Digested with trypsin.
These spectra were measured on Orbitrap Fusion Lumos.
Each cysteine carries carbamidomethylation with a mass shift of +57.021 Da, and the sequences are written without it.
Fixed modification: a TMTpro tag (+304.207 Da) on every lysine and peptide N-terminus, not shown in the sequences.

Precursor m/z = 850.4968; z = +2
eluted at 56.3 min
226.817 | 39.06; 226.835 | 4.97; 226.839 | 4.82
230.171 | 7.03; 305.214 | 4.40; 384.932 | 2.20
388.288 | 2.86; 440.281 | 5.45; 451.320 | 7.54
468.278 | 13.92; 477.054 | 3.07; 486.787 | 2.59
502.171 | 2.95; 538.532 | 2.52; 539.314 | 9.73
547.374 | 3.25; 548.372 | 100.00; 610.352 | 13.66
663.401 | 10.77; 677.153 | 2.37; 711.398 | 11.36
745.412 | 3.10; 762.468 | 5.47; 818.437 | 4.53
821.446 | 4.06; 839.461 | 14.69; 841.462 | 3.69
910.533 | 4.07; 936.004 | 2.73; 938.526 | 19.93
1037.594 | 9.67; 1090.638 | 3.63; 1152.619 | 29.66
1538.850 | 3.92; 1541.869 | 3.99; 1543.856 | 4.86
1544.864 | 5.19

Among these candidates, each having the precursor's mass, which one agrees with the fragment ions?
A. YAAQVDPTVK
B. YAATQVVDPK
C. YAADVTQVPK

YAATQVVDPK (B). Matched b and y ions stand at 5 for A, 13 for B and 7 for C.

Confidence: 99%
Labelled peaks: 305.214 -> tag ion, 440.281 -> a1, 451.320 -> y1, 468.278 -> b1, 486.787 -> y6-NH3^2, 539.314 -> b2, 548.372 -> y2, 610.352 -> b3, 663.401 -> y3, 711.398 -> b4, 762.468 -> y4, 821.446 -> b5-H2O, 839.461 -> b5, 910.533 -> a6, 938.526 -> b6, 1037.594 -> b7, 1090.638 -> y7, 1152.619 -> b8